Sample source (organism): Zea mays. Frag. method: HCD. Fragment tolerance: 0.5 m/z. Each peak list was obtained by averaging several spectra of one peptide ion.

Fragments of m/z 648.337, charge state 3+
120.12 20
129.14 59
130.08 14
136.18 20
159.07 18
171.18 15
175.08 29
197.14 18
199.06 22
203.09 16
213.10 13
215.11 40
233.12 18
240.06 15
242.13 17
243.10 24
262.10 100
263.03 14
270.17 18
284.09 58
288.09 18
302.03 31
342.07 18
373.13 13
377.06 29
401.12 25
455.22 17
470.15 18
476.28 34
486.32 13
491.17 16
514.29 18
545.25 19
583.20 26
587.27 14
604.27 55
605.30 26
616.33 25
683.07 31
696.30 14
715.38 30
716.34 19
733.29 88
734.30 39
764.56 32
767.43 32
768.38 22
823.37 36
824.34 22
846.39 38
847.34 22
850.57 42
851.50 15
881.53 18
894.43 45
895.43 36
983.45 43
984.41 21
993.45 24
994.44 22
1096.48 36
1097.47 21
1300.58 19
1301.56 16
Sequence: ASELLKPDEIIEQ(+0.98)VDSR, 0.99
Mods: deamidation on Q13 | Chemical formula: C83H139N21O32 | Calculated monoisotopic mass: 1941.9895 Da
Peaks accounted for: 159.07 (b2), 175.08 (y1), 262.10 (y2), 288.09 (b3), 373.13 (a4), 377.06 (y3), 401.12 (b4), 476.28 (y4), 514.29 (b5), 545.25 (y9^2), 587.27 (y5-18), 715.38 (y12^2), 847.34 (y7), 983.45 (b9), 984.41 (b9 isotope), 1096.48 (b10), 1097.47 (b10 isotope)